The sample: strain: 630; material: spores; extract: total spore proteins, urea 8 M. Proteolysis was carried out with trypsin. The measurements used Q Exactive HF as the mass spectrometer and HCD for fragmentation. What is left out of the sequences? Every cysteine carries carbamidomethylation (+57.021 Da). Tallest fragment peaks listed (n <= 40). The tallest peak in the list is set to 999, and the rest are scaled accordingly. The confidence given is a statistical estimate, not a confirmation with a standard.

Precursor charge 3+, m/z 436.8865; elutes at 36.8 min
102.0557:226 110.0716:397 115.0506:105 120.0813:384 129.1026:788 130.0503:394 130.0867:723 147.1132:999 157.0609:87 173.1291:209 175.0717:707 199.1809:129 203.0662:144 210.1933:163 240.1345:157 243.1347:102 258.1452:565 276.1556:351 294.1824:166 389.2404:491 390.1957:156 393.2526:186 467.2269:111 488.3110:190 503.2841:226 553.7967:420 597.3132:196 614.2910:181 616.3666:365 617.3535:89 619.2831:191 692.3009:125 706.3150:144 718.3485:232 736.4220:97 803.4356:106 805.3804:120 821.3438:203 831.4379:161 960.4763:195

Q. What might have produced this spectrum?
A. DSFRGEEVLEK (confidence 99%)

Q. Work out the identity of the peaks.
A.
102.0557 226 imm E
110.0716 397 unknown
115.0506 105 unknown
120.0813 384 imm F
129.1026 788 y1-18
130.0503 394 unknown
130.0867 723 y1-17
147.1132 999 y1
157.0609 87 unknown
173.1291 209 unknown
175.0717 707 a2
199.1809 129 unknown
203.0662 144 b2
210.1933 163 unknown
240.1345 157 unknown
243.1347 102 LE internal
258.1452 565 y2-18
276.1556 351 y2
294.1824 166 unknown
389.2404 491 y3
390.1957 156 unknown
393.2526 186 unknown
467.2269 111 unknown
488.3110 190 y4
503.2841 226 unknown
553.7967 420 y9(2+)
597.3132 196 y10(2+)
614.2910 181 unknown
616.3666 365 unknown
617.3535 89 y5
619.2831 191 unknown
692.3009 125 b6
706.3150 144 unknown
718.3485 232 unknown
736.4220 97 unknown
803.4356 106 unknown
805.3804 120 unknown
821.3438 203 b7
831.4379 161 unknown
960.4763 195 unknown

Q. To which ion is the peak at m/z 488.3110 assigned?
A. Ion: y4. m/z: 488.3110. Corresponds to the last 4 residues (VLEK), charge 1+.

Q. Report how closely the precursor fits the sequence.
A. Against the calculated m/z of 436.8859, the error is +1.5 ppm.

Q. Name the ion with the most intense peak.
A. m/z 147.1132 is y1: the last residue (K), charge 1+.